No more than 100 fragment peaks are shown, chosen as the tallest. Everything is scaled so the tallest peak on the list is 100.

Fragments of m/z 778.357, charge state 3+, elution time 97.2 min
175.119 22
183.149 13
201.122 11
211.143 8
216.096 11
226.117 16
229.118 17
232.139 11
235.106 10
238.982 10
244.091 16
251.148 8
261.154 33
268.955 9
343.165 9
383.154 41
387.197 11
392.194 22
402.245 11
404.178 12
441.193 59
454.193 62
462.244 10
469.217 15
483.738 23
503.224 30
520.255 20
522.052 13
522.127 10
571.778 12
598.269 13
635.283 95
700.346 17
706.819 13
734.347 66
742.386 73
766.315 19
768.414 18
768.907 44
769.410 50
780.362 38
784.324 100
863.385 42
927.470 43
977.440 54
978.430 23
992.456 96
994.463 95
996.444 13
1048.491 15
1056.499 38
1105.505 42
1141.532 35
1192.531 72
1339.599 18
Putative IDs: {"VEMHTGEPLFSGANEVDQMNK": "99%"}
Elemental formula: C98H153N27O35S2
Share of listed intensity explained: 54%
From protein: Dual specificity tyrosine-phosphorylation-regulated kinase 1A (DYRK1A, Q13627)
Protein positions: 352-372
Observed mass: 2332.049 Da
Order not fixed by the main ion series: V1-E2, M3-T5, G6-E7, N20-K21
Fragment assignments:
784.324	b7
994.463	b9
635.283	y5
1192.531	y11
734.347	y6
441.193	b8^2
977.440	y8
1105.505	y10
863.385	y7
1141.532	b10
261.154	y2
503.224	y4-17
392.194	y3
520.255	y4
766.315	b7-18
1339.599	y12
229.118	b2
244.091	int(NE)
1048.491	y9
598.269	b5
183.149	int(PL-28)
216.096	int(SGA)
201.122	a2
235.106	int(FS)
211.143	int(PL)

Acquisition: The sample material stems from Homo sapiens. Conditions of this sample: strain: K562; treatment: none (nuclear proteome); extract: nuclear extract, FASP digest; method: label-free, SAX fractionation; fraction: SAX pH 5. Fragment ions were generated by HCD.